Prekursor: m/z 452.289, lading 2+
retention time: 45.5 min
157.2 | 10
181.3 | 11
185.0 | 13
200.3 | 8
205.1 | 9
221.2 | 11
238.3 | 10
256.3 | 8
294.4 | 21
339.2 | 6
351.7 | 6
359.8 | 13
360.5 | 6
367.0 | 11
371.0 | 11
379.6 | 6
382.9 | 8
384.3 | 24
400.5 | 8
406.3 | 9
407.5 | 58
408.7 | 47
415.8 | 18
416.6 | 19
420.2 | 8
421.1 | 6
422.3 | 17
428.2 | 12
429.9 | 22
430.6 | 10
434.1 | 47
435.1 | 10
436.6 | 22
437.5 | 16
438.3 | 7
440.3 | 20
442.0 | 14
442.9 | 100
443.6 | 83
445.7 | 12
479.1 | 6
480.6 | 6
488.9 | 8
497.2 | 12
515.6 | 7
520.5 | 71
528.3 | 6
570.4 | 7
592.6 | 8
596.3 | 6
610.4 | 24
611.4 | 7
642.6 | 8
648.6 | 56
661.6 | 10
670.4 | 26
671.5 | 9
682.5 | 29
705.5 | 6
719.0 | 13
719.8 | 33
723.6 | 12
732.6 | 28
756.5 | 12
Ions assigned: {"181.3": "y1 +R[+6.0201]", "294.4": "y2 +L", "407.5": "y3 +L", "520.5": "y4 +I", "648.6": "y5 +Q", "719.8": "y6 +A", "360.5": "y6^2", "256.3": "b3 +SPA", "384.3": "b4 +Q", "610.4": "b6 +IL", "723.6": "b7 +L", "238.3": "b3-H2O", "592.6": "b6-H2O", "705.5": "b7-H2O", "157.2": "a2", "442.9": "precursor-H2O^2", "611.4": "b6 M+1"}
Possible identities:
- SPAQILLR[+6.0201] | 95%
Mods: a heavy SILAC label on R8; Elemental formula: C34[13C]6H72N12O11; Calculated mass: 902.5645 Da; Matched intensity: 40%

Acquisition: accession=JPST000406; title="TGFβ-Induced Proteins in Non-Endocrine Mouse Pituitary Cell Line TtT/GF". Material from Mus musculus was analysed. Sample details: strain: TtT/GF; material: cultured cells; silac mix: vehicle (light) and SB431542 TGFβ receptor I inhibitor (heavy); fraction: fraction 17. The enzyme used for digestion was trypsin. Spectra were acquired on LTQ Orbitrap. The fragment scans are low resolution (about ±0.5 m/z).